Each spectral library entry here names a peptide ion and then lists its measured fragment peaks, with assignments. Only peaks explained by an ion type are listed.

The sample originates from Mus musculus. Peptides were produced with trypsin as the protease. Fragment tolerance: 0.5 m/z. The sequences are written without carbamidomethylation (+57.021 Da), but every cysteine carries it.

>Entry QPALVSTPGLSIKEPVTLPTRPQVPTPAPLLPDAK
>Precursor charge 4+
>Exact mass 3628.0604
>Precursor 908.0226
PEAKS
1169.5,25% = y22²⁺
1147.7,9% = b12-H2O M+1
1146.7,18% = b12-H2O
1119.6,10% = y11
1104.9,62% = y21²⁺
1041.3,14% = y30³⁺
1034.6,13% = b11-H2O M+1
1033.7,22% = b11-H2O
1006.8,24% = y19²⁺ or b20-H2O²⁺
997.8,7% = y19-H2O²⁺
978.7,40% = y28³⁺
946.6,9% = b10-H2O
921.6,9% = y9
900.0,20% = y17²⁺
833.5,19% = b9-H2O
822.7,7% = y23³⁺
754.5,10% = y7 M+1
753.5,22% = y7
679.4,19% = b7-H2O
596.4,10% = b6
543.3,21% = y5
509.1,7% = b5
492.3,18% = b5-NH3
491.4,6% = b5-H2O
431.2,24% = y4 M+1
430.2,100% = y4
412.2,14% = y4-H2O
394.2,11% = b4-NH3 M+1
393.3,42% = b4-NH3
392.3,10% = b4-H2O
333.2,9% = y3
297.2,9% = b3
280.2,14% = b3-NH3
226.1,11% = b2
218.2,47% = y2
208.1,13% = b2-H2O
201.1,7% = y2-NH3
147.2,7% = y1
129.1,50% = y1-H2O
P(correct): 99%

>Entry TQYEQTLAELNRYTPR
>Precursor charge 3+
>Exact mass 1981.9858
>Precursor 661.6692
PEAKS
877.7,100% = y14²⁺
796.1,48% = y13²⁺
731.7,38% = y12²⁺
722.7,11% = y12-H2O²⁺ or y12-NH3²⁺
667.6,26% = y11²⁺
617.2,17% = y10²⁺
536.4,4% = y4
393.2,4% = b3
272.2,5% = y2
230.1,28% = b2
202.1,6% = a2
175.1,8% = y1
136.1,12% = imm. Y
P(correct): 99%

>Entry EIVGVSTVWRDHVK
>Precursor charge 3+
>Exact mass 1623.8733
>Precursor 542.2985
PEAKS
1127.6,13% = y9 or b10
1040.5,8% = y8
939.5,9% = y7
840.4,21% = y6
692.1,47% = y12²⁺
654.4,8% = y5
642.6,100% = y11²⁺
613.8,13% = y10²⁺
564.4,48% = y9²⁺ or b10²⁺
555.3,30% = b10-H2O²⁺ or y9-H2O²⁺
480.3,67% = b5-H2O or y4-H2O
399.2,8% = b4
383.3,16% = y3
381.2,15% = b4-H2O
342.2,9% = b3
324.2,14% = b3-H2O
246.2,19% = y2
243.1,16% = b2
229.1,8% = y2-NH3
225.1,8% = b2-H2O
215.2,60% = a2
159.1,16% = imm. W
147.1,26% = y1
129.1,57% = y1-H2O
110.1,12% = imm. H
102.1,15% = a1
P(correct): 99%

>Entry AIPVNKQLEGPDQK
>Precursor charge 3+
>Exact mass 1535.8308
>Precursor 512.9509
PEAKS
914.5,12% = y8
786.5,13% = y7
673.4,28% = y6
544.3,43% = y5
521.9,22% = y9²⁺
495.3,23% = b5
469.2,14% = y4-H2O
451.8,34% = y12³⁺
275.2,29% = y2
185.1,24% = b2
157.1,77% = a2
147.1,30% = y1
129.1,100% = y1-H2O
P(correct): 99%

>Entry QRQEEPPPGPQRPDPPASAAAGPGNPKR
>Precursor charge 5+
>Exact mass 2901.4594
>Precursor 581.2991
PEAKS
1290.7,21% = y14
921.5,16% = y10-NH3
867.5,21% = y9
797.5,21% = y8 M+1
796.5,48% = y8
726.3,32% = y7 M+1
725.5,55% = y7
672.3,45% = b5 M+1
671.3,100% = b5
669.4,17% = y6 M+1
668.4,49% = y6
651.4,24% = y6-NH3
646.2,63% = y14²⁺
643.4,32% = a5
571.4,32% = y5
542.1,47% = b4
514.4,22% = y4
433.3,24% = b7²⁺
400.3,16% = y3
384.8,49% = b6²⁺
363.4,36% = y7²⁺
334.8,36% = y6²⁺
175.1,22% = y1
P(correct): 99%